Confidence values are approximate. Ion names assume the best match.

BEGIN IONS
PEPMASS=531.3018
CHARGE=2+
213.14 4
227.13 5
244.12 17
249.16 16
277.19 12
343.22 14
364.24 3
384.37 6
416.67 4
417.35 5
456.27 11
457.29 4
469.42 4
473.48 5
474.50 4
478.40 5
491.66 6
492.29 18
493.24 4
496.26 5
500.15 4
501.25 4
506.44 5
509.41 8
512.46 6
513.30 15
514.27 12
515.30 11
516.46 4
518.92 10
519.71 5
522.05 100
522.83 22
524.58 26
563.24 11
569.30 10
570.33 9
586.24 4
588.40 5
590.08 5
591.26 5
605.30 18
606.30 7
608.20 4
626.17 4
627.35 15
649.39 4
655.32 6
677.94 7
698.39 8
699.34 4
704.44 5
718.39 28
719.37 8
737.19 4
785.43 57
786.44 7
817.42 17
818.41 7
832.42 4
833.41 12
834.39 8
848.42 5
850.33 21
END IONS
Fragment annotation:
  570.33 y6
  627.35 y7
  698.39 y8
  785.43 y9
  277.19 b2
  364.24 b3
  492.29 b5
  343.22 y4-NH3
  456.27 y5-NH3
  249.16 a2
  522.05 p-H2O^2
  457.29 y5-NH3 isotope
  493.24 b5 isotope
  699.34 y8 isotope
  786.44 y9 isotope
Putative peptide: LYSAGPLGGVK
Match probability: 99%
Elemental formula: C49H80N12O14; Mass error: -2.5 ppm; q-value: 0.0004; Order taken from the database: L1-Y2, P6-K11

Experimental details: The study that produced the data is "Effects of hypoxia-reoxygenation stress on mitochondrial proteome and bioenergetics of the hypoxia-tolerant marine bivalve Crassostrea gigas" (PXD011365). The sample material stems from Magallana gigas. Sample conditions: material: gill mitochondria; extract: phosphoprotein-enriched mitochondrial proteins. The protein sample was treated with trypsin for digestion. Fragments were measured at unit resolution, so match them within 0.5 m/z.